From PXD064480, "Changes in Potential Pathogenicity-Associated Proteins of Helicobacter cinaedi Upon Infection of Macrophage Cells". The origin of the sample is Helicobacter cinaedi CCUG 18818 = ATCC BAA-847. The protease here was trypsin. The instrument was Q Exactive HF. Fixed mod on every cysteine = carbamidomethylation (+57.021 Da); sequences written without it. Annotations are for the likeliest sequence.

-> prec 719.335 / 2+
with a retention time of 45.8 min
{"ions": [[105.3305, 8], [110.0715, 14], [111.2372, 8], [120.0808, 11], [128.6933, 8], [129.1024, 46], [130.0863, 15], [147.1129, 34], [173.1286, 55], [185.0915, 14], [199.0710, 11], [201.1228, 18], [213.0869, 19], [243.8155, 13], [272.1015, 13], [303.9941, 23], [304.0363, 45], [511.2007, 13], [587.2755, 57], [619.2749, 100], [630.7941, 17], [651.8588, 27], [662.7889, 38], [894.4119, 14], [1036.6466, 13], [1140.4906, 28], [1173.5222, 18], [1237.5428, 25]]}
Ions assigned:
- 129.1024: y1-H2O
- 130.0863: y1-NH3
- 147.1129: y1
- 173.1286: a2
- 185.0915: internal SP
- 201.1228: b2
- 213.0869: internal PD
- 587.2755: y10-CH4SO^2
- 619.2749: y10^2
- 630.7941: y11-CH4SO^2
- 662.7889: y11^2
- 1140.4906: y9
- 1237.5428: y10
Top hit: ISPDMDKDEM(+15.99)LK, 65%; alternatively ISPDM(+15.99)DKDEMLK, 25%
Protein: Dihydroorotate dehydrogenase (quinone) (pyrD, A0AAI8MMI6)
Position in protein: 216-227